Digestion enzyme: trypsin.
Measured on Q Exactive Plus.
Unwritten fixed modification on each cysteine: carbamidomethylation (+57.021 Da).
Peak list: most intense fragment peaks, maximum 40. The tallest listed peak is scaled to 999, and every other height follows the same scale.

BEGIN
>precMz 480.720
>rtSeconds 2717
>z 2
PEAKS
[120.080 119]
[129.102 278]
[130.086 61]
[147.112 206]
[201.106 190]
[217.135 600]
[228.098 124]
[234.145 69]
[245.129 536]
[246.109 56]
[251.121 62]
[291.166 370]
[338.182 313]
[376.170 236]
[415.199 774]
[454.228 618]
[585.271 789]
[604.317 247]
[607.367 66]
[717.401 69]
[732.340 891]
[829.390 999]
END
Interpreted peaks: 147.112 = y1, 234.145 = y2, 291.166 = y3, 454.228 = y4, 585.271 = y5, 732.340 = y6, 829.390 = y7, 415.199 = y7++, 376.170 = b3, 129.102 = y1-H2O, 130.086 = y1-NH3, 201.106 = a2, 217.135 = internal PF-CO, 245.129 = internal PF, 120.080 = Imm-F
Possible sequences:
1. MPFMYGSK: 0.99
PTMs: none; Intensity explained: 88%; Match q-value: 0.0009